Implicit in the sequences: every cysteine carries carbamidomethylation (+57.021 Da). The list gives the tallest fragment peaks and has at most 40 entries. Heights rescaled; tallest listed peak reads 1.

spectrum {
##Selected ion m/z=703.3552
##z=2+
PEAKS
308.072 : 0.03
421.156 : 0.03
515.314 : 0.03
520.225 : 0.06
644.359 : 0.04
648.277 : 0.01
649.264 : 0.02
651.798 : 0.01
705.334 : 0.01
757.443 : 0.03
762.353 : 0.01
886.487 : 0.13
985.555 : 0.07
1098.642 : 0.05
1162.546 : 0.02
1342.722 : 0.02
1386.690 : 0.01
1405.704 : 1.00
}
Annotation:
308.072	b2
421.156	b3
515.314	y4
520.225	b4
644.359	y5
649.264	b5
757.443	y6
762.353	b6
886.487	y7
985.555	y8
1098.642	y9
1162.546	b9
1405.704	parent
Peptide candidates:
1) M(ox)CLVEIEK(lac)APK - good
Chemical formula: C60H104N14O20S2; Precursor mass error: -2.4 ppm; Share of listed intensity explained: 95%; Bonds covered: 7 of 10; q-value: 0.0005; Source protein: NADH-ubiquinone oxidoreductase 75 kDa subunit, mitochondrial (Ndufs1, Q91VD9); Organism: Mus musculus; Order not fixed by the main ion series: M1-C2, K8-A9, P10-K11

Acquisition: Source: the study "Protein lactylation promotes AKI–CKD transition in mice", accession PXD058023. Species of origin: Mus musculus. Sample conditions: material: kidney. Cleaved with trypsin. The spectra were recorded on timsTOF Pro. Processing: isotope clusters collapsed and converted to charge 1; other peaks left as measured.